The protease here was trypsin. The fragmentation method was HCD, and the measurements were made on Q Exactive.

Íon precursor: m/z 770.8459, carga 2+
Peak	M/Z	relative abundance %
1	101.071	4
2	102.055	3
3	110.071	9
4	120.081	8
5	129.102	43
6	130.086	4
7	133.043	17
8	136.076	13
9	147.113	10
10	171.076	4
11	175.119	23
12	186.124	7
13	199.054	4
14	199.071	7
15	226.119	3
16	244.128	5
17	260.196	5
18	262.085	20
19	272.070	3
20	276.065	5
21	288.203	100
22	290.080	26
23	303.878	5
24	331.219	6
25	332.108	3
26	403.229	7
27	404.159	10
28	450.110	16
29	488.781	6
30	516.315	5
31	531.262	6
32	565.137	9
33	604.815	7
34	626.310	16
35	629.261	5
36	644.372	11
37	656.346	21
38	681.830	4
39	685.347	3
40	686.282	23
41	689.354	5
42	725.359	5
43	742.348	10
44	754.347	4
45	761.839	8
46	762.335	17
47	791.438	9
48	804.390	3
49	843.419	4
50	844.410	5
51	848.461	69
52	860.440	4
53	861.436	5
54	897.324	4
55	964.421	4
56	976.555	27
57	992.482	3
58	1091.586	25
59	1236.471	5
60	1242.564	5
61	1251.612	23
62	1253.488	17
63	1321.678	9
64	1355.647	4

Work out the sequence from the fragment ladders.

For precursor m/z 770.8459 and charge 2+: neutral mass 1539.677 Da.

Stepping through the y ions from the C-terminus, beginning from water plus a proton (19.018):
y1 175.119: +156.101 = R
y2 288.203: +113.084 = L/I
y3 403.229: +115.026 = D
y4 516.315: +113.086 = L/I
y5 644.372: +128.057 = Q
y6 791.438: +147.066 = F
y7 848.461: +57.023 = G
y8 976.555: +128.094 = K
y9 1091.586: +115.031 = a gap consistent with D
y10 1251.612: +160.026 = C(+57.02)
Last y ion to whole peptide (MH+): 289.07 = tentatively C(+57.02) + E, order unknown

b ions: N-terminus first, starting mass one proton (1.007):
b2 290.080: +289.073 = tentatively C(+57.02) + E, order unknown
b3 450.110: +160.030 = C(+57.02)
b4 565.137: +115.027 = a gap consistent with D
b 897.324: +332.187 = unidentified residues
b 1253.488: +356.164 = unidentified residues
Remainder from the last b ion to MH+ minus water: 269.19 = tentatively L/I + R, order unknown

Reading, N- to C-terminus: <gap 289.073>C(+57.02)<gap 115.027>KGFQLDLR (unresolved stretches are given as masses). Any L could be I.

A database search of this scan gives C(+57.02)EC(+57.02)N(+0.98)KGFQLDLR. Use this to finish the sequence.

289.073: C(+57.02)E, 289.073 by calculation
115.027: N(+0.98), 115.027 by calculation
Its calculated mass is 1539.681 Da, and the precursor gives 1539.677.

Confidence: 0.99
Ion assignments: 101.071 = Imm-Q; 102.055 = Imm-E; 120.081 = Imm-F; 133.043 = a1; 175.119 = y1; 186.124 = internal KG; 244.128 = internal N(+0.98)K; 262.085 = a2; 272.070 = b2-H2O; 276.065 = internal C(+57.02)N(+0.98); 288.203 = y2; 290.080 = b2; 403.229 = y3; 404.159 = internal C(+57.02)N(+0.98)K; 450.110 = b3; 488.781 = y8++; 516.315 = y4; 565.137 = b4; 626.310 = y10++; 644.372 = y5; 681.830 = y11-H2O++; 761.839 = precursor-H2O++; 762.335 = precursor-NH3++; 791.438 = y6; 848.461 = y7; 897.324 = b7; 976.555 = y8; 1091.586 = y9; 1236.471 = b10-NH3; 1251.612 = y10; 1253.488 = b10